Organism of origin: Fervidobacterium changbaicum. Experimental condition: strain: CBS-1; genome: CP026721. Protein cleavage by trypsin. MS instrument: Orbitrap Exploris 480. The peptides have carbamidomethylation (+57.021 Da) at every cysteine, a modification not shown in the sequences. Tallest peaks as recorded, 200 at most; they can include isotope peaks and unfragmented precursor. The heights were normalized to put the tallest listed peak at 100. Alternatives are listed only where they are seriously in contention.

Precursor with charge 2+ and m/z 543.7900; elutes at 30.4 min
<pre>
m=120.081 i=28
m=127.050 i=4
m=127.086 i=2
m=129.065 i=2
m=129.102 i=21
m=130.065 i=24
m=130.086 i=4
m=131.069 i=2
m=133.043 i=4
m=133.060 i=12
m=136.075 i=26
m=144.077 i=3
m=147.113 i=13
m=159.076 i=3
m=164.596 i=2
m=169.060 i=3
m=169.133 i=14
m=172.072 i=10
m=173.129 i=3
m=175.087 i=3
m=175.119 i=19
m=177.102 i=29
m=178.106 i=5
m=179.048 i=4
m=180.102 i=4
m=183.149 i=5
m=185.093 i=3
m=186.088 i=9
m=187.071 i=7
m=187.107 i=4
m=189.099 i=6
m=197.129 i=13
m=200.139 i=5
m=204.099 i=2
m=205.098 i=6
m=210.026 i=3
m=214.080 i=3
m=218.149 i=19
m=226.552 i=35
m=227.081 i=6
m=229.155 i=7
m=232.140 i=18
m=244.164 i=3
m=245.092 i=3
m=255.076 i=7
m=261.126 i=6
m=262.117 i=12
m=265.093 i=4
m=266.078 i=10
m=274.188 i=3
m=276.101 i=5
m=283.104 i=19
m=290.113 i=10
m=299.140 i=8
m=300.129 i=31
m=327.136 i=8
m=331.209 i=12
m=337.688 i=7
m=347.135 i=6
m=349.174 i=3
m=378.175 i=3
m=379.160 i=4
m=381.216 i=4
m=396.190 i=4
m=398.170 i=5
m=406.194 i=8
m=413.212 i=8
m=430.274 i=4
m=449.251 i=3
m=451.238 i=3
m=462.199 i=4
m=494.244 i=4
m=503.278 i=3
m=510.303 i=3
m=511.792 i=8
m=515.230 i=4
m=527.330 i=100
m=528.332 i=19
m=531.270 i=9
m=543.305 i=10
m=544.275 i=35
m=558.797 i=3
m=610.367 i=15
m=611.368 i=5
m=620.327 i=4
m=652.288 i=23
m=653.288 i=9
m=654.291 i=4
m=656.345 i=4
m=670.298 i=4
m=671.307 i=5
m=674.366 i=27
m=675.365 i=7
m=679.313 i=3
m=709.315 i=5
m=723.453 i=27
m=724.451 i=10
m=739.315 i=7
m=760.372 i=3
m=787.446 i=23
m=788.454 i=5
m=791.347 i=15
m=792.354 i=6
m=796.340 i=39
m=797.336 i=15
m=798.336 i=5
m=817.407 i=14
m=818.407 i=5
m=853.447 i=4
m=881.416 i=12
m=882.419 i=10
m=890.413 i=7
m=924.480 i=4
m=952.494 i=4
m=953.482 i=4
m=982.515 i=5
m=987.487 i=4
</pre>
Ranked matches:
* NGQLM[Oxidation]PVVGR - confident
Modifications: oxidation on M5
Elemental formula: C45H79N15O14S
Explained intensity: 34%
Cleavages seen: 8 of 9
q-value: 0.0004
Protein: ATP-dependent Clp protease ATP-binding subunit (CBS1_09275, A0ABX5QTW8)
Species: Fervidobacterium changbaicum
Order taken from the database: N1-G2
What each peak is:
144.077 → a2
172.072 → b2
175.119 → y1
232.140 → y2
283.104 → b3-NH3
300.129 → b3
331.209 → y3
337.688 → y6^2
396.190 → b4-NH3
413.212 → b4
430.274 → y4
510.303 → y5-NH3
511.792 → precursor-CH4SO^2
527.330 → y5
528.332 → y5 iso1
610.367 → y6-CH4SO
611.368 → y6-CH4SO iso1
674.366 → y6
675.365 → y6 iso1
723.453 → y7-CH4SO
724.451 → y7-CH4SO iso1
787.446 → y7
788.454 → y7 iso1